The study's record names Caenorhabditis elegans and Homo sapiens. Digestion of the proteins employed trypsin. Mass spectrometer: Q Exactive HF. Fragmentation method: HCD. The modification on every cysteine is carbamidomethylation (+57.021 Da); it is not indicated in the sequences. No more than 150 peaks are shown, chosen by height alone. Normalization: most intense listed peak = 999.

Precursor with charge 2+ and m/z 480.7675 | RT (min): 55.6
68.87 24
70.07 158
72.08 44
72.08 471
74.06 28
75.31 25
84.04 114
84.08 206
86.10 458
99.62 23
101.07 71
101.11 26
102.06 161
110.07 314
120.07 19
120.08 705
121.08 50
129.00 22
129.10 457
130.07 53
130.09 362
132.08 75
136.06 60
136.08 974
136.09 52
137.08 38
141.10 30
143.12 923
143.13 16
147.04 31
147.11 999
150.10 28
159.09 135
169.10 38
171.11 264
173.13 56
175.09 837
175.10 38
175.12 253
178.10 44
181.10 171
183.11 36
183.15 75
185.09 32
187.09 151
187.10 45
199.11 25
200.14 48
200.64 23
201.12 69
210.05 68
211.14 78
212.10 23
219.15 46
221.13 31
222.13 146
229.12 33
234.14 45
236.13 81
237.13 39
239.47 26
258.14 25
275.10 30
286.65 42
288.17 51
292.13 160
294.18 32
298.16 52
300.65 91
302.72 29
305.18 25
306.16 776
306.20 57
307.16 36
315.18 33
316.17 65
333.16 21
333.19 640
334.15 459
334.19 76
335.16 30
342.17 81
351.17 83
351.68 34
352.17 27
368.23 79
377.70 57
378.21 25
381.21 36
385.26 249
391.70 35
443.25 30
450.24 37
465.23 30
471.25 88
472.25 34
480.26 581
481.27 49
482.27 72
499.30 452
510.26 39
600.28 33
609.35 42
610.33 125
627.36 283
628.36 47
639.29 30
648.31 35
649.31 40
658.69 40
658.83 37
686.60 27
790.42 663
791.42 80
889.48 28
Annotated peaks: 175.12 -> y1 +R; 385.26 -> y3 +PL; 499.30 -> y4 +N; 627.36 -> y5 +Q; 790.42 -> y6 +Y; 171.11 -> b2 +AV; 368.23 -> y3-NH3; 610.33 -> y5-NH3; 316.17 -> b3-H2O; 143.12 -> a2; 70.07 -> P immonium; 72.08 -> V immonium; 84.04 -> Q-NH3 immonium; 86.10 -> L/I immonium; 101.07 -> Q immonium; 136.08 -> Y immonium; 137.08 -> Y immonium isotope; 628.36 -> y5 isotope; 791.42 -> y6 isotope
Best hit: AVYQNPLR (0.99)
Chemical formula: C43H69N13O12 | Monoisotopic mass: 959.5189 Da | Precursor mass error: +1.6 ppm | Backbone bonds with an ion: 5 of 7 | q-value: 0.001 | Source protein: NADH dehydrogenase [ubiquinone] 1 alpha subcomplex subunit 7 (ndua-7, O02267) | Residues whose order the peaks leave open: A1-V2, P6-L7